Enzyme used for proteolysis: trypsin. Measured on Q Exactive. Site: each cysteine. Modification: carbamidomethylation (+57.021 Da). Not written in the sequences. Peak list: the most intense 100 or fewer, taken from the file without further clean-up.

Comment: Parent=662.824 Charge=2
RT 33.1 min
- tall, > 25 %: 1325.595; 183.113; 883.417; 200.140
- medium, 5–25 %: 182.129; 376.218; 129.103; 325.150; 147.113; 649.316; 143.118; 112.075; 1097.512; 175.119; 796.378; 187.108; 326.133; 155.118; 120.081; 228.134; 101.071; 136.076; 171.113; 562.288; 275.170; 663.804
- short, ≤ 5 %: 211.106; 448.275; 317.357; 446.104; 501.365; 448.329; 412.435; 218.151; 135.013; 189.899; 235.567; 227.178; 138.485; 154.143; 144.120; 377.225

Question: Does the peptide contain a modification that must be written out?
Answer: Modifications to report: none.

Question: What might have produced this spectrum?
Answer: QVDVSFSGETGAK (very strong)

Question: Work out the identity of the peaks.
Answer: a1 (101.07) | imm(F) (120.08) | y1-H2O (129.10) | y1 (147.11) | VS internal (187.11) | a2 (200.14) | b2-NH3 (211.11) | y2 (218.15) | b2 (228.13) | y3 (275.17) | b3-H2O (325.15) | b3-NH3 (326.13) | y4 (376.22) | y4 isotope (377.23) | y6 (562.29) | y7 (649.32) | y8 (796.38) | y9 (883.42) | y11 (1097.51)

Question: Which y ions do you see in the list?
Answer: y1, y2, y3, y4, y6, y7, y8, y9 and y11.

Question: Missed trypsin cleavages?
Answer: None present.

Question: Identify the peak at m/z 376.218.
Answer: It is y4 at m/z 376.218: the last 4 residues (TGAK), charge 1+.